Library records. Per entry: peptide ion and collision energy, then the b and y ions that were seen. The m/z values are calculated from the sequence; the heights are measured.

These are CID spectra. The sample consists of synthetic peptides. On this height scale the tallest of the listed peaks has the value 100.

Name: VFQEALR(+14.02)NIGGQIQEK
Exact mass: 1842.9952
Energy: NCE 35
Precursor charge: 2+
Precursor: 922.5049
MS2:
1085.610, 100 (b9)
1440.796, 97 (b13)
1327.712, 73 (b12)
1142.632, 62 (b10)
759.400, 61 (y7)
1568.854, 39 (b14)
858.483, 34 (b7)
972.526, 30 (b8)
702.378, 29 (y6)
986.527, 27 (y9)
872.971, 26 (y15²⁺)
1199.653, 26 (b11)
517.298, 25 (y4)
799.436, 23 (y14²⁺)
872.484, 23 (y8)
1697.897, 21 (b15)
664.359, 17 (b12²⁺)
670.886, 16 (y12²⁺)
404.214, 15 (y3)
720.902, 15 (b13²⁺)
1156.643, 15 (y10)
849.452, 12 (b15²⁺)
1340.765, 11 (y12)
784.931, 9 (b14²⁺)
543.309, 8 (b9²⁺)
575.282, 8 (b5)
645.357, 8 (y5)
735.407, 8 (y13²⁺)
1269.727, 8 (y11)
276.155, 7 (y2)
688.366, 7 (b6)
1469.807, 5 (y13)
504.245, 4 (b4)
571.819, 4 (b10²⁺)
600.330, 4 (b11²⁺)
375.203, 3 (b3)
486.767, 3 (b8²⁺)
578.825, 2 (y10²⁺)
1597.866, 2 (y14)

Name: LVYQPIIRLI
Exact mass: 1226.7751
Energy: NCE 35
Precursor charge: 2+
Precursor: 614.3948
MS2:
724.508, 100 (y6)
548.847, 41 (b9²⁺)
508.319, 34 (y8²⁺)
504.282, 21 (b4)
557.853, 15 (y9²⁺)
1015.630, 15 (y8)
401.287, 14 (y3)
827.503, 13 (b7)
492.305, 12 (b8²⁺)
852.567, 12 (y7)
983.604, 9 (b8)
514.371, 7 (y4)
213.160, 6 (b2)
376.223, 5 (b3)
714.419, 4 (b6)
245.186, 3 (y2)
362.758, 3 (y6²⁺)
426.787, 3 (y7²⁺)
1096.688, 3 (b9)
627.455, 2 (y5)
601.334, 1 (b5)

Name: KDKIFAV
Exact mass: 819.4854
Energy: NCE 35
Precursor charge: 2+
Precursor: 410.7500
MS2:
352.211, 100 (b6²⁺)
692.398, 88 (y6)
703.414, 35 (b6)
577.371, 25 (y5)
189.123, 24 (y2)
632.377, 22 (b5)
485.308, 18 (b4)
244.129, 12 (b2)
372.224, 11 (b3)
336.192, 10 (y3)
118.086, 7 (y1)
243.158, 5 (b4²⁺)
316.692, 5 (b5²⁺)
346.703, 4 (y6²⁺)
449.276, 3 (y4)

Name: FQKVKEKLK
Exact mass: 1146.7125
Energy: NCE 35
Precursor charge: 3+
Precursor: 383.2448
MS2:
436.800, 100 (y7²⁺)
501.311, 70 (b8²⁺)
276.134, 30 (b2)
259.171, 20 (y4²⁺)
316.200, 20 (b5²⁺)
444.769, 20 (b7²⁺)
517.334, 20 (y4)

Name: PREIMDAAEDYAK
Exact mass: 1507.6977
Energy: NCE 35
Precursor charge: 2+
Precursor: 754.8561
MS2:
1128.499, 100 (b10)
742.355, 90 (b6)
767.357, 62 (y7)
1013.472, 48 (b9)
1362.599, 40 (b12)
564.753, 39 (b10²⁺)
381.213, 34 (y3)
496.288, 28 (b4)
1291.562, 26 (b11)
884.429, 17 (b8)
627.328, 14 (b5)
813.392, 13 (b7)
625.283, 11 (y5)
1255.551, 10 (y11)
646.285, 8 (b11²⁺)
882.384, 7 (y8)
507.216, 6 (y9²⁺)
696.320, 6 (y6)
681.803, 5 (b12²⁺)
1126.509, 5 (y10)
383.204, 4 (b3)
218.150, 3 (y2)
254.161, 3 (b2)
706.330, 3 (y12²⁺)
371.681, 2 (b6²⁺)
407.200, 2 (b7²⁺)
442.718, 2 (b8²⁺)
563.758, 2 (y10²⁺)
628.279, 2 (y11²⁺)

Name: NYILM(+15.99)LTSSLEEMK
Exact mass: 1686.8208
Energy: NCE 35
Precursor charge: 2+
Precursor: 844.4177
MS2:
1297.638, 100 (y11)
924.434, 97 (y8)
823.387, 82 (y7)
1184.554, 82 (y10)
1037.518, 63 (y9)
1410.682, 58 (b12)
391.198, 53 (b3)
736.355, 53 (y6)
764.401, 42 (b6)
536.238, 29 (y4)
649.323, 26 (y5)
1281.640, 26 (b11)
651.317, 24 (b5)
865.449, 24 (b7)
1541.723, 21 (b13)
278.153, 18 (y2)
787.396, 18 (y13²⁺)
407.196, 16 (y3)
504.282, 11 (b4)
952.481, 11 (b8)
1152.597, 8 (b10)
1039.513, 5 (b9)
592.781, 3 (y10²⁺)

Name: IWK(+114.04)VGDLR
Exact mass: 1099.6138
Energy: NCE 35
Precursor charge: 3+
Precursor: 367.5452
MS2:
460.251, 100 (y4)
401.233, 93 (y6²⁺)
494.272, 90 (y7²⁺)
321.192, 81 (b4²⁺)
288.203, 61 (y2)
300.171, 42 (b2)
271.658, 26 (b3²⁺)
403.230, 15 (y3)
407.216, 15 (b6²⁺)
559.320, 12 (y5)
230.629, 8 (y4²⁺)
280.164, 7 (y5²⁺)
542.309, 7 (b3)
641.377, 7 (b4)
175.119, 3 (y1)
202.119, 1 (y3²⁺)